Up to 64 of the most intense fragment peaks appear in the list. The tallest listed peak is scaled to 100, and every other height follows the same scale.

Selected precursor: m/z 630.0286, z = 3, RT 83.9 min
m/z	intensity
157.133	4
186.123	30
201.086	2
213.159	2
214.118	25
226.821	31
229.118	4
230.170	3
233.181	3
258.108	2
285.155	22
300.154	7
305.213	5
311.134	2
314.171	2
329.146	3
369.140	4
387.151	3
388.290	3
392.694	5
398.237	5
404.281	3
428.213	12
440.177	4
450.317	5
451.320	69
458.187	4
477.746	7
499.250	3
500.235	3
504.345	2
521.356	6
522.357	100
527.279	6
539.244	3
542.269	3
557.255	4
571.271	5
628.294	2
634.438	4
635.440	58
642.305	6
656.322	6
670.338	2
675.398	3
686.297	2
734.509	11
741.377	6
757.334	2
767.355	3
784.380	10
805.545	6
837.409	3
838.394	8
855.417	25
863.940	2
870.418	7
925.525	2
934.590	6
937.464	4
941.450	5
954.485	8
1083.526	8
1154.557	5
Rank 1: NVALEEQAVEAVLAK[TMTpro]
ID confidence: near certain, 99%
Close rivals: n/a
Elemental formula: C77[13C]7H143N19[15N]2O27
Calculated mass: 1887.0638 Da
Bonds covered: 13 of 14
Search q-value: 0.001
Measured neutral mass: 1887.064 Da
Order not fixed by the main ion series: N1-V2
Fragment annotation: y1 +K[TMTpro] = 451.32, y2 +A = 522.36, y3 +L = 635.44, y4 +V = 734.51, y5 +A = 805.55, y6 +E = 934.59, b2 +NV = 214.12, b3 +A = 285.16, b4 +L = 398.24, b5 +E = 527.28, b6 +E = 656.32, b7 +Q = 784.38, b8 +A = 855.42, b9 +V = 954.49, b10 +E = 1083.53, b11 +A = 1154.56, y2-H2O = 504.35, b7-NH3 = 767.36, b8-H2O = 837.41, b8-NH3 = 838.39, b9-NH3 = 937.46, a2 = 186.12, int(EA) = 201.09, int(VL) = 213.16, int(VE) = 229.12, int(EQ) = 258.11, int(AVE) = 300.15, int(EQA-H2O) = 311.13, int(ALE) = 314.17, int(EQA) = 329.15, int(EEQ-H2O) = 369.14, int(EEQ) = 387.15, int(EQAV) = 428.21, int(EEQA) = 458.19, int(LEEQ) = 500.24, intact tag = 305.21

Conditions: Proteolysis was carried out with trypsin. Acquisition instrument: Orbitrap Fusion Lumos.